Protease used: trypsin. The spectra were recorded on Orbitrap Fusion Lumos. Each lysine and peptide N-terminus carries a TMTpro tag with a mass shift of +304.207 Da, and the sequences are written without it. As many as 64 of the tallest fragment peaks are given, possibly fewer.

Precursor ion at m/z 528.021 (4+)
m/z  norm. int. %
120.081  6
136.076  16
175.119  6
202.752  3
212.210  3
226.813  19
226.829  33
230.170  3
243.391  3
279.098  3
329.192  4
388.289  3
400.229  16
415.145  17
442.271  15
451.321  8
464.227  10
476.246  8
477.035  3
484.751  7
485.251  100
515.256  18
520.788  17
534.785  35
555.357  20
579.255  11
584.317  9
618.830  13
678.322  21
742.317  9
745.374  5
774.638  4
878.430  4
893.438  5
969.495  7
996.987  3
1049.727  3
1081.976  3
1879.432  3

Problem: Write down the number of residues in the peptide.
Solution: Residues: 16.

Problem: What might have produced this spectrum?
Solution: HLPDSDVVSIYDAAM(ox)R (near certain)

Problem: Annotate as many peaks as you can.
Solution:
136.076 → imm. Y
175.119 → y1
279.098 → int(YD)
329.192 → y3-CH4SO
400.229 → y4-CH4SO
415.145 → int(PDSD)
442.271 → b1
464.227 → y4
476.246 → b6-H2O++
485.251 → b6++
515.256 → y5-CH4SO
534.785 → b7++
555.357 → b2
579.255 → y5
584.317 → b8++
618.830 → b9-H2O++
678.322 → y6-CH4SO
742.317 → y6
878.430 → y8-CH4SO
969.495 → b6